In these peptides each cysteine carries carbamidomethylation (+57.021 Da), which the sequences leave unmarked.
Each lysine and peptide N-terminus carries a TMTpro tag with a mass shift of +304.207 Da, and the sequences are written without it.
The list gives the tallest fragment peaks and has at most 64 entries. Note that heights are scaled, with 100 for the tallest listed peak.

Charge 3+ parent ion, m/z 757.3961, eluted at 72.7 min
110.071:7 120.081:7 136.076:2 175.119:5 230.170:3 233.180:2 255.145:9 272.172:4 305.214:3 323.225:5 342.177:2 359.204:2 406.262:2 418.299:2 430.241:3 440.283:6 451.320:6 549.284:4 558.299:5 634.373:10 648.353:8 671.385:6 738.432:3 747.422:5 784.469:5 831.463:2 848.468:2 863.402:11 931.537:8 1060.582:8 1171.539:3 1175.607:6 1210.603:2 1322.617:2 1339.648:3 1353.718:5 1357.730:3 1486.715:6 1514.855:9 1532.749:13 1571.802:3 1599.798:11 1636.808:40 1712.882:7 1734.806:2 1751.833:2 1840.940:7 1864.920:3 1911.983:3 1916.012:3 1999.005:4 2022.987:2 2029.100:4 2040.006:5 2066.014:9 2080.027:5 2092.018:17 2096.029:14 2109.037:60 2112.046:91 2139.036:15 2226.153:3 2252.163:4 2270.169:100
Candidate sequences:
#1 TLDSW[Dioxidation]RDEFLIQASPR: fairly high, 85%
Mods: dioxidation on W5
Molecular formula: C94[13C]7H157N25[15N]2O32
Precursor neutral mass: 2269.166 Da
Stretches of unproven order: S4-R6
Ions assigned: y(1) 175.119, y(2) 272.172, y(3) 359.204, y(4) 430.241, y(5) 558.299, y(6) 671.385, y(7) 784.469, y(8) 931.537, y(9) 1060.582, y(10) 1175.607, y(13) 1636.808, y(14) 1751.833, y(15) 1864.920, b(1) 406.262, b(3) 634.373, b(7) 1210.603, b(8) 1339.648, b(9) 1486.715, b(10) 1599.798, b(11) 1712.882, b(12) 1840.940, b(13) 1911.983, b(14) 1999.005, y(2)-17 255.145, y(3)-17 342.177, y(12)-17 1532.749, y(14)-17 1734.806, b(8)-17 1322.617, a(10) 1571.802, parent 2270.169, immonium F 120.081, whole tag 305.214

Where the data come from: Source species: Rattus norvegicus. Sample details: material: hippocampus; time: aged (70 weeks old at start); tmt mix: ethanol gavage and water gavage rats; fraction: 4. The peptides result from digestion with trypsin. Acquisition was done on Q Exactive HF.